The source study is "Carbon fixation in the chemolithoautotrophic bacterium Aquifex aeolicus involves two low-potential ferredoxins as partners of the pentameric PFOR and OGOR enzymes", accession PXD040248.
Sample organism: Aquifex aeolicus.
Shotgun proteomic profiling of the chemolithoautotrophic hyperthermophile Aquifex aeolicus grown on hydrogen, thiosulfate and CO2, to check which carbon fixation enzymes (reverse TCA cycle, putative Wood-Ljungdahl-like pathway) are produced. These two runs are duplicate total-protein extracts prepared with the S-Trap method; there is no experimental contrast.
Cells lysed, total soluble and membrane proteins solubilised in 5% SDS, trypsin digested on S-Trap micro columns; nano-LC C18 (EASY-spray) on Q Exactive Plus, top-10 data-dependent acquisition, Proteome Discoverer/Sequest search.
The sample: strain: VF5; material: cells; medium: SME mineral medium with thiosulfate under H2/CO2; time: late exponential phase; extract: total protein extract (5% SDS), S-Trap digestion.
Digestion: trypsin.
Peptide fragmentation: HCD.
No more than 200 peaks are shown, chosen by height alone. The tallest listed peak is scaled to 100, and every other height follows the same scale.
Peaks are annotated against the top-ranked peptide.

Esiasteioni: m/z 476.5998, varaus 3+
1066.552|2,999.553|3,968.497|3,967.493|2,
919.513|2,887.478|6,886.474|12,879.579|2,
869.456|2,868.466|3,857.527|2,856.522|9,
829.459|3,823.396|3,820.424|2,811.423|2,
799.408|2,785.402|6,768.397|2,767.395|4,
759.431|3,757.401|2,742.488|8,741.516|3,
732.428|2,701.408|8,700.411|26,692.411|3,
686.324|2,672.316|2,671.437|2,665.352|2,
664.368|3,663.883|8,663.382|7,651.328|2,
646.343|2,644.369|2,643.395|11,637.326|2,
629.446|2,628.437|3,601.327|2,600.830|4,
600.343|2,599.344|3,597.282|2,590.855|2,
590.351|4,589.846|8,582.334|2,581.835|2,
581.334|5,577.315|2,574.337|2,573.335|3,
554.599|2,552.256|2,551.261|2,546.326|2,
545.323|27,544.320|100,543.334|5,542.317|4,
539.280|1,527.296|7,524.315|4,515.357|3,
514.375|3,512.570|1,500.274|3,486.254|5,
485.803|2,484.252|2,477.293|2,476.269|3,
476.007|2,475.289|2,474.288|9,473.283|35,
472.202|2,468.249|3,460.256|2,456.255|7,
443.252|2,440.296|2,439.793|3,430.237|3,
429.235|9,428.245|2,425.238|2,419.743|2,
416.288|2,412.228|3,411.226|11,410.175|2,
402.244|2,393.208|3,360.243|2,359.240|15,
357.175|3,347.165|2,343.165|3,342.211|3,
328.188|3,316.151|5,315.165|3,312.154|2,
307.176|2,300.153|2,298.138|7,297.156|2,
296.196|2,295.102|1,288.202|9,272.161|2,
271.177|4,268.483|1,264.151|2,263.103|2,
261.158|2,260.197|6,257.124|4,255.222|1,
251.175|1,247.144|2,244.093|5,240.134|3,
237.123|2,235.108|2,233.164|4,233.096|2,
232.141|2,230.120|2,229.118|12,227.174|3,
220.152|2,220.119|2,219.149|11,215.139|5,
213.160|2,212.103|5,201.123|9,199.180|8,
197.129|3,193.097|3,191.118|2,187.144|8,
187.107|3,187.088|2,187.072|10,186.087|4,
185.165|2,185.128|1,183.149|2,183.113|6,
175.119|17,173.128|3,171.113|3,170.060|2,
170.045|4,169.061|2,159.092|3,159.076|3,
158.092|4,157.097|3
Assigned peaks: 175.119 y1, 288.202 y2, 359.240 y3, 473.283 y4, 544.320 y5, 643.395 y6, 700.411 y7, 829.459 y8, 886.474 y9, 999.553 y10, 229.118 b2, 328.188 b3, 429.235 b4, 542.317 b5, 599.344 b6, 785.402 b8, 158.092 y1-NH3, 271.177 y2-NH3, 342.211 y3-NH3, 456.255 y4-NH3, 527.296 y5-NH3, 264.151 y5-NH3²⁺, 868.466 y9-H2O, 869.456 y9-NH3, 411.226 b4-H2O, 524.315 b5-H2O, 581.334 b6-H2O, 767.395 b8-H2O, 201.123 a2, 157.097 internal GV, 159.076 internal GE-CO, 169.061 internal GE-H2O, 171.113 internal LG, 185.128 internal AL, 186.087 internal AN, 187.072 internal GE, 187.144 internal TL-CO, 197.129 internal TL-H2O, 215.139 internal TL, 244.093 internal GEG, 257.124 internal ANA, 272.161 internal TLG, 298.138 internal DVT-H2O, 300.153 internal LGE, 316.151 internal DVT, 357.175 internal LGEG, 230.120 b2 13C, 360.243 y3 13C, 412.228 b4-H2O 13C, 430.237 b4 13C, 474.288 y4 13C, 475.289 y4 13C2, 545.323 y5 13C, 546.326 y5 13C2, 582.334 b6-H2O 13C, 600.343 b6 13C, 701.408 y7 13C, 768.397 b8-H2O 13C, 887.478 y9 13C
Shortlist:
- IDVTLGEGVANALR (0.99)
Molecular formula: C61H106N18O21; Theoretical neutral mass: 1426.7780 Da; Share of listed intensity explained: 61%; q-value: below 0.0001; From protein: Succinyl-CoA ligase beta subunit (sucC1, O67330); Organism: Aquifex aeolicus; Observed mass: 1426.778 Da